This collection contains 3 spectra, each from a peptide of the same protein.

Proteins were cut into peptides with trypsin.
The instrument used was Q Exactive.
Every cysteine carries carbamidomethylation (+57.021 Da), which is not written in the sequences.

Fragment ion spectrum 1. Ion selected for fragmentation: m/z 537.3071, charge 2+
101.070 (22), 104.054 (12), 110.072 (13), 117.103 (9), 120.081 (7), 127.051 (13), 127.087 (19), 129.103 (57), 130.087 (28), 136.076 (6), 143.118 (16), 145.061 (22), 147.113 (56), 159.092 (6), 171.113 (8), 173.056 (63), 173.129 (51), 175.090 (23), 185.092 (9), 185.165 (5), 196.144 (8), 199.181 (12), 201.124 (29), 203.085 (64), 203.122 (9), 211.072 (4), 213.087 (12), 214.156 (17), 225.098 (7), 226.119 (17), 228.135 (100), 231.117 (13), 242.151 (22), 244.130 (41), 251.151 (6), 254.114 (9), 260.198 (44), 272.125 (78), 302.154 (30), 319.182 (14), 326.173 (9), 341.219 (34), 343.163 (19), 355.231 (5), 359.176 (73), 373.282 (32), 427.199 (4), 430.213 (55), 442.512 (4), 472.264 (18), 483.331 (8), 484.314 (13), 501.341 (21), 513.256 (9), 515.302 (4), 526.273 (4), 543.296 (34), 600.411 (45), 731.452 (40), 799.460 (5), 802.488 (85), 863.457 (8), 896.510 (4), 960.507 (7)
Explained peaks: {"Imm-Q": 101.070, "Imm-M": 104.054, "y1-H2O": 129.103, "y1-NH3": 130.087, "a2": 145.061, "y1": 147.113, "b2": 173.056, "internal GVA": 228.135, "a3": 244.130, "b3-H2O": 254.114, "y2": 260.198, "b3": 272.125, "internal VAM": 302.154, "internal VQI": 341.219, "b4": 343.163, "internal MVQ": 359.176, "y3": 373.282, "internal AMVQ": 430.213, "internal MVQI": 472.264, "y4-H2O": 483.331, "y4-NH3": 484.314, "y4": 501.341, "y5": 600.411, "y6": 731.452, "y7": 802.488}
Peptide call: DGVAMVQIIK
How sure: 99%

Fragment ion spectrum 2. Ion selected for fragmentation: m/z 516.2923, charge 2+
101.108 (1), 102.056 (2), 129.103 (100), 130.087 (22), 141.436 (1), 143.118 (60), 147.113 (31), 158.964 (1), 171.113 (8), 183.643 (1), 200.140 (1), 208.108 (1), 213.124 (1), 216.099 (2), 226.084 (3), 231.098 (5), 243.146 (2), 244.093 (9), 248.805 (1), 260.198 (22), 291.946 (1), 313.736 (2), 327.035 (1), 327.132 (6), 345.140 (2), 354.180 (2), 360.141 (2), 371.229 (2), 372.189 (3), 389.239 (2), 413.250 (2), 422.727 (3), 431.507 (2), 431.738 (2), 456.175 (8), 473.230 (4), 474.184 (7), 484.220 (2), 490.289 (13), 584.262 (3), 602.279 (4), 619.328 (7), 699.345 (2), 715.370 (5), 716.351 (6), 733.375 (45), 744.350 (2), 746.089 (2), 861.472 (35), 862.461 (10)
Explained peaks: {"Imm-K": 101.108, "Imm-E": 102.056, "y1-H2O": 129.103, "y1-NH3": 130.087, "a2": 143.118, "y1": 147.113, "b2": 171.113, "internal NE-CO": 216.099, "internal NE-H2O": 226.084, "internal ET": 231.098, "internal KN": 243.146, "internal NE": 244.093, "y2": 260.198, "internal NET-H2O": 327.132, "internal NET": 345.140, "internal KNE-H2O": 354.180, "internal ETE": 360.141, "y3-H2O": 371.229, "internal KNE": 372.189, "y3": 389.239, "b4": 413.250, "y7-NH3 2+": 422.727, "internal NETE": 474.184, "y4": 490.289, "y5": 619.328, "y6-H2O": 715.370, "y6-NH3": 716.351, "y6": 733.375, "y7": 861.472}
Peptide call: AVKNETELK
How sure: 99%

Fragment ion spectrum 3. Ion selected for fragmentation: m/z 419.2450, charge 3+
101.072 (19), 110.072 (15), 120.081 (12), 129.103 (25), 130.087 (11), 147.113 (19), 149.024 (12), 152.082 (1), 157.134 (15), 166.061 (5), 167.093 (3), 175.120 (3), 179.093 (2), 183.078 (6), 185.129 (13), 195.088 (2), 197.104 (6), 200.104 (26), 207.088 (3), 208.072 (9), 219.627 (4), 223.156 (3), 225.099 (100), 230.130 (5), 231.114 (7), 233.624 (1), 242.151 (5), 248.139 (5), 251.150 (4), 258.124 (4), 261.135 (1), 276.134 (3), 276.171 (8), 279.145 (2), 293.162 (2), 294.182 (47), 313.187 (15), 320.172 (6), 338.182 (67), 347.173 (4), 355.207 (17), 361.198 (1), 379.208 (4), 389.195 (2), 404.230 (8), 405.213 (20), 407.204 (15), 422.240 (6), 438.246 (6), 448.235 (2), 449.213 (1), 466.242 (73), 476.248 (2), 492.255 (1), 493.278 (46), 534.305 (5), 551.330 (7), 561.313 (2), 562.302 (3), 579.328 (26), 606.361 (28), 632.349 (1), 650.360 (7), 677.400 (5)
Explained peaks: {"Imm-Q": 101.072, "Imm-H": 110.072, "Imm-F": 120.081, "y1-H2O": 129.103, "y1-NH3": 130.087, "y1": 147.113, "internal LA-CO": 157.134, "internal LA": 185.129, "a2": 197.104, "internal AQ": 200.104, "b2-H2O": 207.088, "internal HI-CO": 223.156, "b2": 225.099, "b4 2+": 233.624, "internal IQ": 242.151, "internal QF-CO": 248.139, "internal HI": 251.150, "internal QF": 276.134, "y2-H2O": 276.171, "y2": 294.182, "internal QLA": 313.187, "b3-H2O": 320.172, "b3": 338.182, "internal AQF": 347.173, "internal HIQ": 379.208, "y3-H2O": 404.230, "y3-NH3": 405.213, "y3": 422.240, "a4": 438.246, "b4-H2O": 448.235, "b4-NH3": 449.213, "b4": 466.242, "y4-NH3": 476.248, "y4": 493.278, "a5": 551.330, "b5-H2O": 561.313, "b5-NH3": 562.302, "b5": 579.328, "y5": 606.361, "b6-H2O": 632.349, "b6": 650.360, "y6": 677.400}
Peptide call: SHIQLAIAQFK
How sure: 99%

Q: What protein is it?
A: Aminopeptidase P family protein (FUT82_13130, A0A0B7GR24, Treponema phagedenis).

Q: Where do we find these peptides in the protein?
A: AVKNETELK (295-303), DGVAMVQIIK (312-321), SHIQLAIAQFK (424-434).

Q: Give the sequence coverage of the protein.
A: The peptides include 30 of the 586 residues of the protein (5%).